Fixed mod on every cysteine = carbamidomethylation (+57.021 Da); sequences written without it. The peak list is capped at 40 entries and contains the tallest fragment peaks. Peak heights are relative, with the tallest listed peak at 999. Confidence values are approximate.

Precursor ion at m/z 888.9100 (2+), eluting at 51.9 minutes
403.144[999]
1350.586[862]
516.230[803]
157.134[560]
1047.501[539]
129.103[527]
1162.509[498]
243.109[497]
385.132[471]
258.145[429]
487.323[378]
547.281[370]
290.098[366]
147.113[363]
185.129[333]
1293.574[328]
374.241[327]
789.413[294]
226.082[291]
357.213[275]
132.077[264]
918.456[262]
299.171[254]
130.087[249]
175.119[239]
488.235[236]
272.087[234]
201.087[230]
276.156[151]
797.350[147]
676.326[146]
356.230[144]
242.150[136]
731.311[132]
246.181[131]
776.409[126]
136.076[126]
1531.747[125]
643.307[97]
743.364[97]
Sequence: AINQGMDEELERDEK
Est. probability: 0.99
Modified residues: none
Formula: C71H117N21O30S
Error: +3.3 ppm
Species: Homo sapiens
Labelled peaks: y1-H2O 129.10, y1-NH3 130.09, y1 147.11, a2 157.13, b2 185.13, NQ internal 243.11, y2-H2O 258.15, y2 276.16, b3 299.17, y4 547.28, y5 676.33, y12-NH3^2 731.31, y6 789.41, y7 918.46, y8 1047.50, y10 1293.57, y11 1350.59

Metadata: The material is from Homo sapiens. Sample conditions: material: colon mucosa biopsy (sigmoid); clinical group: healthy control; method: nanoLC C18, Q Exactive Plus, positive DDA, label-free. Fragmentation = HCD.